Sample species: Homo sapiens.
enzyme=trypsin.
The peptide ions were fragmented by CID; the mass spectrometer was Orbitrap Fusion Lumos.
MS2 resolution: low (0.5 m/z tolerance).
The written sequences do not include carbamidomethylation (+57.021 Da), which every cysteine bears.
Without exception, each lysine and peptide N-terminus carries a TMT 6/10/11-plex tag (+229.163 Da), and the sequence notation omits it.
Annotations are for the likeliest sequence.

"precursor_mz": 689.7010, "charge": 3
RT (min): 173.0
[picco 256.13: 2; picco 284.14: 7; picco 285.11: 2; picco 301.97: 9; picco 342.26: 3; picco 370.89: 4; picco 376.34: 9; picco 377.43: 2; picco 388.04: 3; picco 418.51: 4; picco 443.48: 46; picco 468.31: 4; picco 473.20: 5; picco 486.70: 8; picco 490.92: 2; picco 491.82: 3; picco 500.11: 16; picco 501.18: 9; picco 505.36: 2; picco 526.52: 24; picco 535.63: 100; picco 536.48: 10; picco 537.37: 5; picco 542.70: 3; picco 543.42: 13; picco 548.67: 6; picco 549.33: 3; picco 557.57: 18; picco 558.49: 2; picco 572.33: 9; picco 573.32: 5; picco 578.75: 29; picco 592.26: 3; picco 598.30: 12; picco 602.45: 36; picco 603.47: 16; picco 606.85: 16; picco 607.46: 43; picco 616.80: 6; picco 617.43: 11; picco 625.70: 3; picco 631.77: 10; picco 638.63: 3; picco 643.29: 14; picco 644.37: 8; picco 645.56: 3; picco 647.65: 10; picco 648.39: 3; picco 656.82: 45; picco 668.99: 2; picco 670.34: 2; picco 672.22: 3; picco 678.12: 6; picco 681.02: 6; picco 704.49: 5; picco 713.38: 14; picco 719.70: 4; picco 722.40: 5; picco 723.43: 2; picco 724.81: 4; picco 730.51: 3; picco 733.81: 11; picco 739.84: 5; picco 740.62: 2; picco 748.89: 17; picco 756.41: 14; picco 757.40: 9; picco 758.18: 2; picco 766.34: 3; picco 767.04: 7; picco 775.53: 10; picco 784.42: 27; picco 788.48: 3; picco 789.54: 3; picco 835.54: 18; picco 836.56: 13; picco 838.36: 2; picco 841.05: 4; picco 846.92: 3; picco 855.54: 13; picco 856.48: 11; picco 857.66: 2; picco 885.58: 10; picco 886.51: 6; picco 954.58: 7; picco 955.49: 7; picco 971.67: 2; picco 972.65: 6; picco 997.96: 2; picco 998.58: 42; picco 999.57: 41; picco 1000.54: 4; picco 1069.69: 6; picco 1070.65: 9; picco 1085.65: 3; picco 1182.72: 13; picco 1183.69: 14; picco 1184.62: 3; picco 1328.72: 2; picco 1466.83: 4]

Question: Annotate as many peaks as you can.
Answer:
301.97: y3++
376.34: y1
377.43: y1 isotope
443.48: y5++
486.70: y6++
500.11: b6++
505.36: y2
526.52: y7-H2O++
535.63: y7++
602.45: y3
603.47: y3 isotope
704.49: b4-H2O
722.40: b4
723.43: b4 isotope
733.81: b10++
788.48: y4
835.54: b5
885.58: y5
886.51: y5 isotope
972.65: y6
998.58: b6
1069.69: y7
1182.72: b8

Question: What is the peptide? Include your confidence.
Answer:
1) DTEFIYPSPWPEK: 99%

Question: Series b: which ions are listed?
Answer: b4, b5, b6, b8 and b10.

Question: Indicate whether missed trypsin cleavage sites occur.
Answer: Zero missed sites.

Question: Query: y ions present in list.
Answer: y1, y2, y3, y4, y5, y6 and y7.

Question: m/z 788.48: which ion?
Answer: The peak at m/z 788.48 is the ion y4, which here means the last 4 residues (WPEK), charge 1+.